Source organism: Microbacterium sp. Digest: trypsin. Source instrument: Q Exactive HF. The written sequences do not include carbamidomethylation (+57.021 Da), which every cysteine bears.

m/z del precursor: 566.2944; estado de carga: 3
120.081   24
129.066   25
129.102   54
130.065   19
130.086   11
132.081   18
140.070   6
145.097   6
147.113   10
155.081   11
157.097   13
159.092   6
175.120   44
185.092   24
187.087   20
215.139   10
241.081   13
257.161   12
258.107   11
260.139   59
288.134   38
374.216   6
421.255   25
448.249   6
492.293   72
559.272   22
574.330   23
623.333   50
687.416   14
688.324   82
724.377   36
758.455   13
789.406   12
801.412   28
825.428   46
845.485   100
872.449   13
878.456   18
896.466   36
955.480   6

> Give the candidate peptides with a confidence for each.
  KGSGTQEIATTMAFVR, confident

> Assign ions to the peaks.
{"688.324": "b7", "492.293": "y4", "623.333": "y5", "825.428": "y7", "175.120": "y1", "896.466": "y8", "724.377": "y6", "801.412": "b8", "421.255": "y3", "120.081": "F immonium", "878.456": "y8-H2O", "872.449": "b9", "257.161": "y2-NH3", "258.107": "internal QE", "955.480": "b10-H2O"}

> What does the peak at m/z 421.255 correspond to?
The annotation at m/z 421.255 is y3, which stands for the last 3 residues (FVR), charge 1+.

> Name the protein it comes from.
Pyruvate dehydrogenase E1 component (RSA3_13260, A0A147F5E6, Microbacterium testaceum), residues 498 to 513 (not unique: other genes encoding it, 4).